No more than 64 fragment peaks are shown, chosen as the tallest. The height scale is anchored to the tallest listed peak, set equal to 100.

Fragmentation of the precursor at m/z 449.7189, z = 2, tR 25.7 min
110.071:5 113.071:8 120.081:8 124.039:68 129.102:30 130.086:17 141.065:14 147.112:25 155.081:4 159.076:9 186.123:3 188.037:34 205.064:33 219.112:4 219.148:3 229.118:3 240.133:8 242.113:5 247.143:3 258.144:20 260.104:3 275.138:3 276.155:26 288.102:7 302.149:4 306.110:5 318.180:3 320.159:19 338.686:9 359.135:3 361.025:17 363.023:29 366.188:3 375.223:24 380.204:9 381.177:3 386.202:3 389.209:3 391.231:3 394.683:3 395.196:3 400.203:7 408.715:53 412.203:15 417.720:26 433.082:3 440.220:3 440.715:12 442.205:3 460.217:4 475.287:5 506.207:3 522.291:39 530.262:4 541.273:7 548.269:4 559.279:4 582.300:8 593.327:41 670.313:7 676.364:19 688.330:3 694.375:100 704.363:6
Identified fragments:
* 147.11 = y1
* 276.16 = y2
* 375.22 = y3
* 522.29 = y4
* 593.33 = y5
* 694.38 = y6
* 205.06 = b2
* 306.11 = b3
* 129.10 = y1-H2O
* 130.09 = y1-NH3
* 258.14 = y2-H2O
* 676.36 = y6-H2O
* 338.69 = y6-H2O^2
* 412.20 = y7-H2O^2
* 141.07 = b2-CH4SO
* 242.11 = b3-CH4SO
* 288.10 = b3-H2O
* 359.14 = b4-H2O
* 460.22 = b5-CH4SO
* 506.21 = b5-H2O
* 688.33 = b7-CH4SO
* 417.72 = precursor-CH4SO^2
* 440.72 = precursor-H2O^2
* 219.11 = AF internal
* 219.15 = FV-CO internal
* 229.12 = VE internal
* 247.14 = FV internal
* 302.15 = TAF-H2O internal
* 318.18 = AFV internal
* 320.16 = TAF internal
* 120.08 = immonium F
Peptide call: GM(+15.99)TAFVEK (0.99)
Modifications: oxidation on M2
Calculated mass: 897.4266 Da
Error: -3.7 ppm
Share of listed intensity explained: 61%
Observed mass: 897.423 Da

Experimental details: Sampled organism(s): Homo sapiens. The spectra were recorded with HCD fragmentation.